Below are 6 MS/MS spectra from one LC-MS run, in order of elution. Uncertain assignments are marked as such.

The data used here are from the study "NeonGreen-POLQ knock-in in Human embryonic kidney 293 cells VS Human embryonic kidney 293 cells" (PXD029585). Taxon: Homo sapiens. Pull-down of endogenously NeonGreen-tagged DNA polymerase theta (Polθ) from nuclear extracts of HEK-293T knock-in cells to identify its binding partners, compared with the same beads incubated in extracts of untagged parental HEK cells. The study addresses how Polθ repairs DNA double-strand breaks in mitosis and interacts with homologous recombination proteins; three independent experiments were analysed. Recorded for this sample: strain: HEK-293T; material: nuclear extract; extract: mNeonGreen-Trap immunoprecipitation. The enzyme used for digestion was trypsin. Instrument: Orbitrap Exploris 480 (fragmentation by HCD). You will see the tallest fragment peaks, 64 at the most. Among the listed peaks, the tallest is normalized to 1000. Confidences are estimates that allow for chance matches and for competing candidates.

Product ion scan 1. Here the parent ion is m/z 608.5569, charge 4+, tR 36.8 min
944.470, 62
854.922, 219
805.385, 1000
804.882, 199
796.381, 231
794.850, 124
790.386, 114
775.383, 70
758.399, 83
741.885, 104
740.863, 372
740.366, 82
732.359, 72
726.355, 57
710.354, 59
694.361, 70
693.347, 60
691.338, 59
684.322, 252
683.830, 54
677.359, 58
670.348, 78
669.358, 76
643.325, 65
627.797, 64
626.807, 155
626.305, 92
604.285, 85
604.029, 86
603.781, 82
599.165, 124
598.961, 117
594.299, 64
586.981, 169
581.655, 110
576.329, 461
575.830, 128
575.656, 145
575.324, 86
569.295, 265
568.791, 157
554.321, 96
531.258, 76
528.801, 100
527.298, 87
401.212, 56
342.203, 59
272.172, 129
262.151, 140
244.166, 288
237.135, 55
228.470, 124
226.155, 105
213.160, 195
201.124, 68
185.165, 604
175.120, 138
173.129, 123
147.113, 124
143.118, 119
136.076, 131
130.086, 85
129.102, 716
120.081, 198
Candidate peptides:
* GLPPSSPM(+15.99)VSSAHNPNKAEIPER (0.50)
* DSSGTKPANKRPMSSPEMKSAPK (0.20)
More than one sequence is compatible with the scan.
Identified fragments, taking the likeliest candidate:
a2: 143.118
y1: 175.120
y3: 401.212
y9++: 527.298
y22++++: 594.299
y5-NH3: 626.305
y14++: 775.383

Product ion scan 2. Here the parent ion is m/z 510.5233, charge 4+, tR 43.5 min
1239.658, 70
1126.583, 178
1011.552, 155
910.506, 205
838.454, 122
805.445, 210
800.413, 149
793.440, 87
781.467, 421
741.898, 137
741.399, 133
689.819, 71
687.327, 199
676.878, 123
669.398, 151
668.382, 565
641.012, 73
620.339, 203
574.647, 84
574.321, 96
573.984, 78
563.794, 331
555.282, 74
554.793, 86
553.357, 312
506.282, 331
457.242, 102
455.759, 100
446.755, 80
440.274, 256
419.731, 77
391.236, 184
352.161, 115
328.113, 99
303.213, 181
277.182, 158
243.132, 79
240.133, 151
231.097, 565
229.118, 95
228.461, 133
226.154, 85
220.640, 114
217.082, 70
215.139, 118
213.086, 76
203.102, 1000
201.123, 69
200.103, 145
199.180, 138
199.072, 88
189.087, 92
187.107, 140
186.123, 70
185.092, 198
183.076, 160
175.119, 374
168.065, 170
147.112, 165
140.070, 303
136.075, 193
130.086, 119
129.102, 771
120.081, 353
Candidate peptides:
* TEAQKELLDTELDLHKR (0.99)
Modified residues: none; Theoretical neutral mass: 2038.0695 Da; Source protein: RNA-binding protein 27 (RBM27, Q9P2N5); Species: Homo sapiens
Identified fragments:
y1: 175.119
internal DT-CO: 189.087
internal DT-H2O: 199.072
internal AQ: 200.103
internal LD-CO: 201.123
a2: 203.102
b2-H2O: 213.086
internal EL-CO: 215.139
internal DT: 217.082
y3++: 220.640
internal LD: 229.118
b2: 231.097
internal EL: 243.132
y4++: 277.182
y2: 303.213
y6++: 391.236
y3: 440.274
y7-H2O++: 446.755
y7++: 455.759
internal EAQK: 457.242
y8++: 506.282
y4: 553.357
y9-H2O++: 554.793
y9-NH3++: 555.282
y9++: 563.794
y10++: 620.339
y5: 668.382
y11++: 676.878
b6: 687.327
y12++: 741.399
y12++ M+1: 741.898
y6: 781.467
b7: 800.413
y13++: 805.445
y7: 910.506
y8: 1011.552
y9: 1126.583
y10: 1239.658

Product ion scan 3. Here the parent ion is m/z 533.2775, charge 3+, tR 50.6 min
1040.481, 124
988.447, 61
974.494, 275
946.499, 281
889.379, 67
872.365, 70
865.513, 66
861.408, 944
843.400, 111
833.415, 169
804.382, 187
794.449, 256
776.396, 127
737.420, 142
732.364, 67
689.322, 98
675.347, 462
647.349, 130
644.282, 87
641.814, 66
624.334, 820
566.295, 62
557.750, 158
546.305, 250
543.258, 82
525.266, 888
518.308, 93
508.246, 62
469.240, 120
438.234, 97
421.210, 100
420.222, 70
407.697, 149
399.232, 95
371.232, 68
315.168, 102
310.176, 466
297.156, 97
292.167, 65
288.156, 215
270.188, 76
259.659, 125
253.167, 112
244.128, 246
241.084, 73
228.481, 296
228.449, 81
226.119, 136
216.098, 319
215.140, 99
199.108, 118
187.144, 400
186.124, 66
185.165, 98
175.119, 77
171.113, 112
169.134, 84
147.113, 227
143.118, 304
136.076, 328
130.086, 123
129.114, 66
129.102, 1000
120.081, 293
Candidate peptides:
* LREFEEGLVSQYK (0.99)
Modified residues: none; Theoretical neutral mass: 1596.8148 Da; Source protein: Nucleolar complex protein 3 homolog (NOC3L, Q8WTT2); Species: Homo sapiens
Identified fragments:
Imm-F: 120.081
y1-H2O: 129.102
Imm-R: 129.114
y1-NH3: 130.086
Imm-Y: 136.076
internal GL-CO: 143.118
y1: 147.113
internal GL: 171.113
internal SQ: 216.098
b2-NH3: 253.167
b2: 270.188
y2-H2O: 292.167
internal VSQ-H2O: 297.156
y2: 310.176
internal VSQ: 315.168
b3: 399.232
y3-H2O: 420.222
y3-NH3: 421.210
y3: 438.234
y4-NH3: 508.246
a4: 518.308
y4: 525.266
b4: 546.305
y5: 624.334
a5: 647.349
b5: 675.347
y6: 737.420
a6: 776.396
y7: 794.449
b6: 804.382
a7: 833.415
b7-H2O: 843.400
b7: 861.408
a8: 946.499
b8: 974.494

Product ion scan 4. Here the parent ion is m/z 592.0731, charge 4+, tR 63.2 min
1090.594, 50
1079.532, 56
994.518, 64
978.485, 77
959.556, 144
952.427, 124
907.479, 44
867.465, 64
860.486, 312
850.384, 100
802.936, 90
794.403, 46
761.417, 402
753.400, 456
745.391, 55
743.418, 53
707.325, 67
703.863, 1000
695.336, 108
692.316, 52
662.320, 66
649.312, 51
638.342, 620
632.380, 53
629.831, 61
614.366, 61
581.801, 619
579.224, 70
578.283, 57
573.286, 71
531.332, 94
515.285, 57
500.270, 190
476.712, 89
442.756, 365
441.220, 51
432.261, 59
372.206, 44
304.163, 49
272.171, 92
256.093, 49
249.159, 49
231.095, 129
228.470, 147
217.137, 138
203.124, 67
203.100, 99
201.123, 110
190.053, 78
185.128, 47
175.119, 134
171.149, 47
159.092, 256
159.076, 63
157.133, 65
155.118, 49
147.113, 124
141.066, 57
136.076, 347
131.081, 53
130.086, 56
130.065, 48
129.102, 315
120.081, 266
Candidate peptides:
* KFGVVTEVVMIYDAEKQRPR (0.99)
Modified residues: none; Theoretical neutral mass: 2364.2624 Da; Source protein: DAZ-associated protein 1 (DAZAP1, Q96EP5); Species: Homo sapiens
Identified fragments:
Imm-F: 120.081
Imm-Y: 136.076
y1: 175.119
internal VT: 201.123
y2: 272.171
internal FGV: 304.163
b7-H2O++: 372.206
b4: 432.261
y7++: 442.756
y8++: 500.270
b5: 531.332
y9-NH3++: 573.286
y9++: 581.801
b6-H2O: 614.366
y10-NH3++: 629.831
b6: 632.380
y10++: 638.342
y11++: 703.863
b7-H2O: 743.418
y12++: 753.400
b7: 761.417
y13++: 802.936
b8: 860.486
y14++: 867.465
b9: 959.556
b10: 1090.594

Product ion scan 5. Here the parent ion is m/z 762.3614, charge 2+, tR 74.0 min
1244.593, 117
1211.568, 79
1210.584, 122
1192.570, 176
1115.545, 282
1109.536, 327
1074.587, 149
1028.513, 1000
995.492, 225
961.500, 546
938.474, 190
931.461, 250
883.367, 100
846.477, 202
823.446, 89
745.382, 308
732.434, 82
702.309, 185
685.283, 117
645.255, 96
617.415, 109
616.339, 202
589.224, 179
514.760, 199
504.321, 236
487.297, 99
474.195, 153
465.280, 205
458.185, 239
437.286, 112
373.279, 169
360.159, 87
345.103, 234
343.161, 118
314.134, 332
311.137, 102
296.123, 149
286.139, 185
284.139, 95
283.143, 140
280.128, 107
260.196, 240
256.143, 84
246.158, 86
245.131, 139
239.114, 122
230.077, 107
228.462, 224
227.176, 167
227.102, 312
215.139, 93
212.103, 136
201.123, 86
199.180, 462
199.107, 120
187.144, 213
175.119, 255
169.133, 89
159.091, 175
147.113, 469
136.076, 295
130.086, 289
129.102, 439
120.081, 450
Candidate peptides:
* (-17.03)-QAPESPWEEQLAR (0.99)
Modified residues: cyclisation to pyroglutamate on the N-terminus; Theoretical neutral mass: 1522.7052 Da; Source protein: DNA-directed RNA polymerase, mitochondrial (POLRMT, O00411); Species: Homo sapiens
Identified fragments:
Imm-W: 159.091
y1: 175.119
y2: 246.158
b3: 280.128
internal PES-H2O: 296.123
internal PES: 314.134
y4: 487.297
y8++: 514.760
y5: 616.339
y6: 745.382
y7: 931.461
y8: 1028.513
y9: 1115.545
y10: 1244.593

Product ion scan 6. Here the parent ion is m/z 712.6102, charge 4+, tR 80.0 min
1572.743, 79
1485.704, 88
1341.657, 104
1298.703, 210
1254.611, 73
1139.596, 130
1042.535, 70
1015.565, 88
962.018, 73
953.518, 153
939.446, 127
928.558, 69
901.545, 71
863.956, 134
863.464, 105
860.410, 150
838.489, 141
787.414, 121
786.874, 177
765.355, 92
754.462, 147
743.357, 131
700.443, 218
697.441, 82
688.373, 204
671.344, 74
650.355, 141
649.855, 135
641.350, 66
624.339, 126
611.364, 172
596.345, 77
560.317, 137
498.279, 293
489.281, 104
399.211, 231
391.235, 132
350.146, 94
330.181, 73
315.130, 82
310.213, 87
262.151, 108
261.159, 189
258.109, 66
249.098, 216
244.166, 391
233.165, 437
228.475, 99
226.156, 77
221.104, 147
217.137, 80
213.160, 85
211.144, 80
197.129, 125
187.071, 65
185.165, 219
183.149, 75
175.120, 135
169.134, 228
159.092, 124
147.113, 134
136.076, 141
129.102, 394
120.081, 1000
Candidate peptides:
* (-17.03)-QHTTTNVFHFTFMSEKEVPLVFPK (0.90)
Modified residues: cyclisation to pyroglutamate on the N-terminus; Theoretical neutral mass: 2846.4102 Da; Source protein: Acyl-coenzyme A thioesterase 9, mitochondrial (ACOT9, Q9Y305); Species: Homo sapiens
Identified fragments:
Imm-F: 120.081
y1-H2O: 129.102
y1: 147.113
a2: 221.104
y2-H2O: 226.156
y2: 244.166
b2: 249.098
internal VPL: 310.213
b3: 350.146
y3: 391.235
y6: 700.443
b7: 765.355
y8: 928.558
y19-H2O++: 1139.596
Another precursor seems to contribute: LFSAFSGSSDWDNLIVHSR (3+), giving y1 175.120, b2 261.159, y2 262.151, y3 399.211, y4 498.279, y5 611.364, y7 838.489, y8 953.518, y11 1341.657, y13 1485.704, y14 1572.743